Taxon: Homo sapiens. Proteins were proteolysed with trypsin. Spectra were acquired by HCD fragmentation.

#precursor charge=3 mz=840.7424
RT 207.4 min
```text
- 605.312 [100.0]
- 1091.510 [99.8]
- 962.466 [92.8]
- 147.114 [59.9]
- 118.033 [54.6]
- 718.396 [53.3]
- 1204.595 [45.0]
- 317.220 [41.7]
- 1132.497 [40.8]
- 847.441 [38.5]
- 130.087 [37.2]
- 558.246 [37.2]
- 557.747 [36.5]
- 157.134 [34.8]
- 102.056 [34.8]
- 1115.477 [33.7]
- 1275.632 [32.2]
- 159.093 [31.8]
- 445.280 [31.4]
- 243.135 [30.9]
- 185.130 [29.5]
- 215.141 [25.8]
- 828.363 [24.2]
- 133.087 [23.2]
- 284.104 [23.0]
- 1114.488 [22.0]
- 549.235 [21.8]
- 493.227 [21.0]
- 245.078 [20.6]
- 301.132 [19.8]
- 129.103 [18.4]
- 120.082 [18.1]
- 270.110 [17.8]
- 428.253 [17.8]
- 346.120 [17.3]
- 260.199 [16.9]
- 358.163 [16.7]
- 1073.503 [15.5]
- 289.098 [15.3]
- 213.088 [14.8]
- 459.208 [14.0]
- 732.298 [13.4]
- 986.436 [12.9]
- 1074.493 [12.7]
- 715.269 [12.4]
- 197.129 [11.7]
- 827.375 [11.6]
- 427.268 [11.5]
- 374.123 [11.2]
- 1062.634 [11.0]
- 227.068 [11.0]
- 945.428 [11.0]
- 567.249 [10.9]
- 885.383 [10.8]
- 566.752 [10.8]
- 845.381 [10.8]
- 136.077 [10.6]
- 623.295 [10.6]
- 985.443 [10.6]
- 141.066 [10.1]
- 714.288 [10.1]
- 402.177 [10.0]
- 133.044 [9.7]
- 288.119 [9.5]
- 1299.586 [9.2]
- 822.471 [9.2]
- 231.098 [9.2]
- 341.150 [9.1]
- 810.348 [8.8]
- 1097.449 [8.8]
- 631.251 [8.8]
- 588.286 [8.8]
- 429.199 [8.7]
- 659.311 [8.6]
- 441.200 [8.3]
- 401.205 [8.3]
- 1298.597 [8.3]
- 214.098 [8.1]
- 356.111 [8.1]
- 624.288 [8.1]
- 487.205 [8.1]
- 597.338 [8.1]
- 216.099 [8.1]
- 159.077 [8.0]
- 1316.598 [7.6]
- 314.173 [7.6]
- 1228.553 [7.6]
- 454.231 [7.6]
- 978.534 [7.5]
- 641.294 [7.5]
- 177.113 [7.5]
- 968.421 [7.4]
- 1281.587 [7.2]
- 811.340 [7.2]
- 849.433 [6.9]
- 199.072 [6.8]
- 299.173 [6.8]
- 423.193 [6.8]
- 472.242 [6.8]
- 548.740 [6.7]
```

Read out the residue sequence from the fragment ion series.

The 3+ precursor at m/z 840.7424 corresponds to a neutral mass of 2519.205 Da.

y ions: C-terminus first, starting mass water plus a proton (19.018):
y1 147.114: +128.096 = K
y2 260.199: +113.085 = L/I
y3 317.220: +57.021 = G
y4 445.280: +128.060 = Q
y5 605.312: +160.032 = C(+57.02)
y6 718.396: +113.084 = L/I
y7 847.441: +129.045 = a gap consistent with E
y8 962.466: +115.025 = D
y9 1091.510: +129.044 = E
y10 1204.595: +113.085 = L/I
y11 1275.632: +71.037 = A
The whole peptide (MH+) lies 1244.58 above the last y ion, matching a gap of unknown composition

b ladder as read from the N-terminus, with a proton (1.007) as the base:
b2 301.132: +300.125 = tentatively H + Y, or N + W, order unknown
b3 402.177: +101.045 = T
b5 631.251: +229.074 = tentatively D + N, order unknown
b6 732.298: +101.047 = T
b7 845.381: +113.083 = L/I
b ion 1132.497: +287.116 = tentatively T + W, order unknown

Joining the ladders at b 1132.497 and y 1275.632: 113.09 = L/I

Partial sequence: <gap 300.125>T<gap 229.074>TL<gap 287.116>LALED<gap 129.045>LC[+57.0215]QGLK. Mass does not tell L from I, so L stands for either.

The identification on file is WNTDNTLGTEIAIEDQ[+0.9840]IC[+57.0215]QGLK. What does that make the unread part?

300.125 = WN (calculated 300.122)
229.074 = DN (calculated 229.070)
287.116 = GTE (calculated 287.112)
129.045 = Q[+0.9840] (calculated 129.043)
Total: 2519.185 Da calculated, 2519.205 Da from the precursor.

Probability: 0.99
Assignments:
- imm(E), 102.056
- y1-H2O+, 129.103
- y1-NH3+, 130.087
- imm(C(cam)), 133.044
- int. GT-H2O, 141.066
- y1+, 147.114
- int. IA-CO, 157.134
- int. GT, 159.077
- imm(W), 159.093
- int. IA, 185.130
- int. TL-H2O, 197.129
- int. TE-H2O, 213.088
- int. TL, 215.141
- int. NT, 216.099
- int. ED-H2O, 227.068
- int. TE, 231.098
- int. EI, 243.135
- int. ED, 245.078
- y2+, 260.199
- int. GTE-H2O, 270.110
- b2-NH3+, 284.104
- int. GTE, 288.119
- int. C[+57.0215]Q, 289.098
- int. QGL, 299.173
- b2+, 301.132
- int. EIA, 314.173
- y3+, 317.220
- int. C[+57.0215]QG, 346.120
- int. EDQ[+0.9840]-H2O, 356.111
- int. IED, 358.163
- int. EDQ[+0.9840], 374.123
- int. LGTE, 401.205
- b3+, 402.177
- y4-H2O+, 427.268
- y4-NH3+, 428.253
- int. AIED, 429.199
- y4+, 445.280
- int. IC[+57.0215]QG, 459.208
- int. IEDQ[+0.9840], 487.205
- y5-NH3+, 588.286
- y5+, 605.312
- b5+, 631.251
- b6-H2O+, 714.288
- b6-NH3+, 715.269
- y6+, 718.396
- b6+, 732.298
- b7-H2O+, 827.375
- b7-NH3+, 828.363
- b7+, 845.381
- y7+, 847.441
- b8-NH3+, 885.383
- y8+, 962.466
- b9-H2O+, 985.443
- b9-NH3+, 986.436
- y9-H2O+, 1073.503
- y9-NH3+, 1074.493
- y9+, 1091.510
- b10-H2O+, 1114.488
- b10-NH3+, 1115.477
- b10+, 1132.497
- y10+, 1204.595
- b11-NH3+, 1228.553
- y11+, 1275.632
- b12-H2O+, 1298.597
- b12-NH3+, 1299.586